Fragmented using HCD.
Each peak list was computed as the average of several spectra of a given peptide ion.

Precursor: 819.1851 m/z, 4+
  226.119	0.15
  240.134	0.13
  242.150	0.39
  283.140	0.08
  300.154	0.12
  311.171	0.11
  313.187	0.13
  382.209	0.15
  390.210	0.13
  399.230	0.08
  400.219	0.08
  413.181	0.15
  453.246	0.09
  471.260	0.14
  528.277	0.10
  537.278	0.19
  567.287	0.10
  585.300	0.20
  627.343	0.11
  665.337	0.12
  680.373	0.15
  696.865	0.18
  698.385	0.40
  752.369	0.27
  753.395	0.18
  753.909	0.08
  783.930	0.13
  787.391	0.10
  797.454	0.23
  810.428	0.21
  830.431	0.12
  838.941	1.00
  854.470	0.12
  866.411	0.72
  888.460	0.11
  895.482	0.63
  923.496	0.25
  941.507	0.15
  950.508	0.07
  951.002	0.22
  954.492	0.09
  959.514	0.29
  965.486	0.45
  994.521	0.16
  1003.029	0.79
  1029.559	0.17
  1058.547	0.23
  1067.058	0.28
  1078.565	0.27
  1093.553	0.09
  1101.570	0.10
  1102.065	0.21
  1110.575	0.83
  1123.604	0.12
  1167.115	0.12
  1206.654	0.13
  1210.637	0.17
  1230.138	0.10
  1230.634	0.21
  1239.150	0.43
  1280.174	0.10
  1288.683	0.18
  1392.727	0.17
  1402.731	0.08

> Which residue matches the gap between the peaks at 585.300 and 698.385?
Gap of 113.085 observed, consistent with residue mass 113.084 for leucine or isoleucine (L/I).

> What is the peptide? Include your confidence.
VAAASAGGIVGSLSQSQLGNLGEKLVNSQFSQR - firm

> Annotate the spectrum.
838.941 = y15++; 1110.575 = y20++; 1003.029 = y18++; 866.411 = y7+; 895.482 = y16++; 965.486 = y8+; 1239.150 = y23++; 698.385 = b9+; 242.150 = b3+; 959.514 = y17++; 1067.058 = y19++; 752.369 = y6+; 1078.565 = y9+; 923.496 = b12-H2O+; 1058.547 = y19-NH3++; 797.454 = b10+; 951.002 = y17-NH3++; 1230.634 = y23-NH3++; 1102.065 = y20-NH3++; 810.428 = y14++; 585.300 = b8+; 537.278 = y4+; 1288.683 = y24++; 696.865 = y12++; 1392.727 = y12+; 1210.637 = y22++; 994.521 = y18-NH3++; 382.209 = b5-H2O+; 941.507 = b12+; 680.373 = b9-H2O+; 471.260 = b6+; 1206.654 = y10+; 313.187 = b4+; 390.210 = y3+; 830.431 = y15-NH3++; 1167.115 = y21++; 665.337 = y5+; 300.154 = int. LGE; 1123.604 = b14-H2O+; 854.470 = b11+; 1230.138 = y23-H2O++; 567.287 = b8-H2O+; 1101.570 = y20-H2O++; 1280.174 = y24-NH3++; 528.277 = b7+; 453.246 = b6-H2O+; 400.219 = b5+; 950.508 = y17-H2O++

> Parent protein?
Metalloprotease LoiP (loiP, P25894), residues 155 to 187.